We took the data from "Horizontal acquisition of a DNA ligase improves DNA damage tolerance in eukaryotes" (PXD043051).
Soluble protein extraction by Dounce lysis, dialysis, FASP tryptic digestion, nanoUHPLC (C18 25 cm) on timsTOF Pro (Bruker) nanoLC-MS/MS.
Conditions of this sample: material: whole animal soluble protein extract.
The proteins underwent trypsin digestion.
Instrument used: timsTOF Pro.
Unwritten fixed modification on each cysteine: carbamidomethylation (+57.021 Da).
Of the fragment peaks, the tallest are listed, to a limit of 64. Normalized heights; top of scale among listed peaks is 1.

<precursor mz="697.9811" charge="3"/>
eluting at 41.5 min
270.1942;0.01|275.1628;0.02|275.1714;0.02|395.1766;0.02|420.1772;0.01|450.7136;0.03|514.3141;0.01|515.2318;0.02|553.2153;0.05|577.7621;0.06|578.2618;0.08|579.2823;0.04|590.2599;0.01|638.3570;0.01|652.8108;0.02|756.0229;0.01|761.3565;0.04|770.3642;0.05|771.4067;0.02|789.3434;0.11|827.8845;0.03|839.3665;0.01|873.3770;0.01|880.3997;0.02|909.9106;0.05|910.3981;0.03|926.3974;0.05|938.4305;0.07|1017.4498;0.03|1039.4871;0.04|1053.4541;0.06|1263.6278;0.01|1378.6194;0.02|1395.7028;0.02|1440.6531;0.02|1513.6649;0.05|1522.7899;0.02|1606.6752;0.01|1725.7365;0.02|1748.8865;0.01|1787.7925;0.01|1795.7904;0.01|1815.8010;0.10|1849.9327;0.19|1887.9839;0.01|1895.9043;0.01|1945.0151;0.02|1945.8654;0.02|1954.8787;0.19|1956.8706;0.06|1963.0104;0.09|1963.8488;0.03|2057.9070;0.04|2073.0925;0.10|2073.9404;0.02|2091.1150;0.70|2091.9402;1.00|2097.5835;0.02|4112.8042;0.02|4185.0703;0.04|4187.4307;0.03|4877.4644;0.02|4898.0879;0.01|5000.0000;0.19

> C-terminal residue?
The residue is lysine (K).

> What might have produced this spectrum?
HHYDVHHIDPFDTEAMK
ID confidence: 0.99

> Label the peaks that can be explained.
395.1766 = b6++, 420.1772 = b3-H2O+, 553.2153 = b4+, 577.7621 = b9++, 578.2618 = b9++ isotope, 579.2823 = y5+, 761.3565 = y13-H2O++, 770.3642 = y13++, 789.3434 = b6+, 827.8845 = y14++, 926.3974 = b7+, 938.4305 = y8+, 1039.4871 = b8+, 1053.4541 = y9+, 1440.6531 = y12+, 1513.6649 = b12+, 1725.7365 = b14-H2O+, 1954.8787 = y16+, 2091.9402 = prec+

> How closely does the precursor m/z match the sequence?
Error in ppm: -2.6 (calculated m/z 697.9829).

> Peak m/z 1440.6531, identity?
m/z 1440.6531 = y12+; the last 12 residues (HHIDPFDTEAMK), charge 1+.